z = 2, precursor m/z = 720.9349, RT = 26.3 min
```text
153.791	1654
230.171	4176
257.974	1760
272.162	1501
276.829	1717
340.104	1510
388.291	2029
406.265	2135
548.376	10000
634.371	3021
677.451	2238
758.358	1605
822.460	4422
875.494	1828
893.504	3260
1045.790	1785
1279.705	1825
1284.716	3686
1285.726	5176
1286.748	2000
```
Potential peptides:
1. [+304.2071]-TLDSTAPK[+304.2071], very high
Precursor mass error: +5.0 ppm | Taxon: Mus musculus | Observed mass: 1439.855 Da | Residues whose order the peaks leave open: L2-D3, S4-T5, P7-K8
What each peak is: 406.265 = b1 | 548.376 = y2 | 634.371 = b3 | 822.460 = b5 | 875.494 = b6-H2O | 893.504 = b6

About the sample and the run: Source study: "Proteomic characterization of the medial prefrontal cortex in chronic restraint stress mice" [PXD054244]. Source organism: Mus musculus. Experimental condition: material: medial prefrontal cortex. Peptides were generated by digestion with trypsin. Acquired on Orbitrap Fusion Lumos.